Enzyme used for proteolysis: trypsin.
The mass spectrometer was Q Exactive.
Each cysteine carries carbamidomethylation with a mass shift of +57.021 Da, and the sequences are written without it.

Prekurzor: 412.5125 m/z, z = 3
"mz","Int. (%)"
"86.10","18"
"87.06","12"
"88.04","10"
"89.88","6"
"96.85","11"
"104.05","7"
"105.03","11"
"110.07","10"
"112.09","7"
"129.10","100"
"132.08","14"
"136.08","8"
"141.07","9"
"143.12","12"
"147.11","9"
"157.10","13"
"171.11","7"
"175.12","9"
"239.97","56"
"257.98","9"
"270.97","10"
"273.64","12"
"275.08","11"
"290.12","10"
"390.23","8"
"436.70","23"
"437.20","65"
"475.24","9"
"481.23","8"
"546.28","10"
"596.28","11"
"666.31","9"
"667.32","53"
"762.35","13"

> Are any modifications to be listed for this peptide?
No, nothing to report.

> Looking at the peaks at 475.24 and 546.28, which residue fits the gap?
They sit 71.04 apart, and that matches alanine (A) (residue mass 71.04).

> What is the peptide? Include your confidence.
- NCAQSEAHYR 99%

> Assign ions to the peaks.
y1 at 175.12 | y3 at 475.24 | y4 at 546.28 | y4^2 at 273.64 | y6 at 762.35 | y8^2 at 481.23 | b2 at 275.08 | y7-H2O^2 at 436.70 | y7-NH3^2 at 437.20 | a1 at 87.06 | H immonium at 110.07 | R-NH3 immonium at 112.09 | Y immonium at 136.08

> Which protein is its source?
Outer membrane lipoprotein Blc (blc, Q9HU76), residues 56 to 65.

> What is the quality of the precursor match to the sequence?
The calculated m/z comes out at 412.5122, for an error of +0.6 ppm.

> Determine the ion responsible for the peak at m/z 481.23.
Ion y8^2 is the peak at m/z 481.23: the last 8 residues (AQSEAHYR), charge 2+.